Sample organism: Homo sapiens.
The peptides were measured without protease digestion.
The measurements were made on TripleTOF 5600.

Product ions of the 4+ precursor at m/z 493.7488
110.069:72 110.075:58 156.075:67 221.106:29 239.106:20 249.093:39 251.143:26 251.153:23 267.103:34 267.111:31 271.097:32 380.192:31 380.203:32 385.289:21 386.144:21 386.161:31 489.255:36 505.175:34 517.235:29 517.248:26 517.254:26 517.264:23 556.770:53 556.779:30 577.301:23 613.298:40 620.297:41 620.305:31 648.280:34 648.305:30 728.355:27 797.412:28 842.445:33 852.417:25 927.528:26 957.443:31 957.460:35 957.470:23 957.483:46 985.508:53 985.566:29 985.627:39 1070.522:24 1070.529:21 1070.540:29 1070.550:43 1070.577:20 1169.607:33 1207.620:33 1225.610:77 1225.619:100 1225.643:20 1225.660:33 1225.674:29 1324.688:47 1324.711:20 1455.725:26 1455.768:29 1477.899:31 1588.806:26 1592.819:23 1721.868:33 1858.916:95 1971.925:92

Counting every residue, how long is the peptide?
Residues: 16.

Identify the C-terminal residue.
Histidine, symbol H.

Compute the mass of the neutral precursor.
1970.966 Da, which is the difference m/z − 1.00728 multiplied by 4.

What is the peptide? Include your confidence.
IHEHMVITDRIENIDH [0.99]

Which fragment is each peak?
m/z 110.069: H immonium
m/z 156.075: y1
m/z 251.153: b2
m/z 380.192: b3
m/z 489.255: prec-H2O++++
m/z 517.254: b4
m/z 556.770: y9++
m/z 620.297: y15+++
m/z 648.280: b5
m/z 728.355: y12++
m/z 842.445: b7-H2O
m/z 852.417: y14-H2O++
m/z 1207.620: y10-H2O
m/z 1225.619: y10
m/z 1324.688: y11
m/z 1455.725: y12
m/z 1588.806: b13
m/z 1858.916: y15

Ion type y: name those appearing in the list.
y1, y9, y10, y11, y12 and y15.

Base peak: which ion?
The identity of the m/z 1225.619 peak is y10: the last 10 residues (ITDRIENIDH), charge 1+.

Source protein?
Integral membrane protein 2B (ITM2B, Q9Y287), residues 199 to 214.

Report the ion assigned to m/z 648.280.
The signal at m/z 648.280 corresponds to b5, namely the first 5 residues (IHEHM), charge 1+.